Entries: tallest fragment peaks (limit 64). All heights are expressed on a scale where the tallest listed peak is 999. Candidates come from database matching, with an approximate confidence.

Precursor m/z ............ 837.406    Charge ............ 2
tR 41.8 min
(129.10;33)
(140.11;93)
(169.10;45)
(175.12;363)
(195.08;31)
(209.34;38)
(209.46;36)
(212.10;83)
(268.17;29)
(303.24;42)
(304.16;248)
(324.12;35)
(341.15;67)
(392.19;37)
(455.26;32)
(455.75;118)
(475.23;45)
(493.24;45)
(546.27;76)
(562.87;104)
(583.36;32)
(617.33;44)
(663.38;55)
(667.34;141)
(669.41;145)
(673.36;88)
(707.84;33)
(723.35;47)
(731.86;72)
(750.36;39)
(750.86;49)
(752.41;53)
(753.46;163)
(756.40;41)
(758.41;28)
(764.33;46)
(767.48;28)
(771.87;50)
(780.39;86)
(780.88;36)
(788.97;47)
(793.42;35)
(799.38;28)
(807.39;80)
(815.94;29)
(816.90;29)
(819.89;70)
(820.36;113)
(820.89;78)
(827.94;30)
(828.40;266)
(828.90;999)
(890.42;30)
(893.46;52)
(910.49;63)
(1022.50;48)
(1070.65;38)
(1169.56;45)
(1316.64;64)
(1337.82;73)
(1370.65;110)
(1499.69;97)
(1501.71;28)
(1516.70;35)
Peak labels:
| m/z | ion |
|---|---|
| 175.12 | y1 |
| 304.16 | y2 |
| 617.33 | y4 |
| 910.49 | y6 |
| 455.75 | y6²⁺ |
| 667.34 | y9²⁺ |
| 731.86 | y10²⁺ |
| 780.39 | y11²⁺ |
| 212.10 | b2 |
| 341.15 | b3 |
| 764.33 | b6 |
| 1370.65 | b10 |
| 1499.69 | b11 |
| 750.36 | b11²⁺ |
| 756.40 | y5-NH3 |
| 893.46 | y6-NH3 |
| 1022.50 | y7-NH3 |
| 1316.64 | y9-NH3 |
| 723.35 | y10-NH3²⁺ |
| 771.87 | y11-NH3²⁺ |
| 195.08 | b2-NH3 |
| 324.12 | b3-NH3 |
| 828.40 | precursor-H2O²⁺ |
| 828.90 | precursor-NH3²⁺ |
| 750.86 | b11²⁺ isotope |
Likeliest peptide: NPEFFEHRK(+56.03)EER (prob. 0.90)
Modified residues: propionylation on K9
Explained intensity: 61%
Backbone bonds with an ion: 7 of 11
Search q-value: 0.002
Organism: Homo sapiens
Observed mass: 1672.797 Da
Stretches of unproven order: F4-E6, H7-R8, K9-E10

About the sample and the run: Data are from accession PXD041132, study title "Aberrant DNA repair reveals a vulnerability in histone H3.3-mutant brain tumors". The sample analysed here came from Homo sapiens. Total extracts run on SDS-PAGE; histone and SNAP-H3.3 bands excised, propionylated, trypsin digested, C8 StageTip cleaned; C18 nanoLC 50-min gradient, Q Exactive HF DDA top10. Conditions of this sample: strain: U2OS; material: cells (histone gel bands from total extract). Enzymatic digestion was performed using trypsin. Instrument = Q Exactive HF; fragmentation = HCD.